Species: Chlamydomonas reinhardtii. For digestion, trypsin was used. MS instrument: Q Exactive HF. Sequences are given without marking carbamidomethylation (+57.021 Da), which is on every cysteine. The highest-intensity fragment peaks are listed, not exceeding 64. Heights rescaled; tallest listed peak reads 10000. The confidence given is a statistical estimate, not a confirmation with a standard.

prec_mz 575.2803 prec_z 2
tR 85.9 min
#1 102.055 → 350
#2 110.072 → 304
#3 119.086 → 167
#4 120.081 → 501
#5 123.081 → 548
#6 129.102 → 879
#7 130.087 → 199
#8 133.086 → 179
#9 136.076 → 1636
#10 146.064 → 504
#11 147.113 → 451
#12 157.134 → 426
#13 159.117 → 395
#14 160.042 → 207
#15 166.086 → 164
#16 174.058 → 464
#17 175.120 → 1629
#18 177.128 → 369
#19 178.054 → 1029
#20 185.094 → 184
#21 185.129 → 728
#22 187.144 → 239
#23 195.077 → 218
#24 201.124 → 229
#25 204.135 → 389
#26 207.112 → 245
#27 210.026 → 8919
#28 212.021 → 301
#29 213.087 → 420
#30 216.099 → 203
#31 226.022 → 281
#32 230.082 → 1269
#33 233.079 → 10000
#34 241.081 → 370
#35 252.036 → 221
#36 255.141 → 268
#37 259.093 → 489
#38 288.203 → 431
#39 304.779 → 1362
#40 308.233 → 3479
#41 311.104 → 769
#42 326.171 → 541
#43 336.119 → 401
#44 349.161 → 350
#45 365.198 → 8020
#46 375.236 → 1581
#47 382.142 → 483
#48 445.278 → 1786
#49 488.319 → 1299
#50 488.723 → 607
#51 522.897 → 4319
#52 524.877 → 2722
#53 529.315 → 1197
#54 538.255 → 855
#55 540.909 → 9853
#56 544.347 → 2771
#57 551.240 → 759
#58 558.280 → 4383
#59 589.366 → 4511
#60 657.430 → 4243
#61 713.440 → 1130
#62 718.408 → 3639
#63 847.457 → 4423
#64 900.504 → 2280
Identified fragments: 102.055: imm E; 146.064: a1; 174.058: b1; 175.120: y1; 288.203: y2; 375.236: y3; 488.319: y4; 589.366: y5; 718.408: y6; 847.457: y7
Putative peptide: (+42.01)-MEEETISIR
Estimated probability: 0.90
Precursor error: +6.7 ppm | Share of listed intensity explained: 18% | Bonds covered: 8 of 8 | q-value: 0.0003 | Taxon: Chlamydomonas reinhardtii | Measured neutral mass: 1148.546 Da | Residues the ladder does not order: none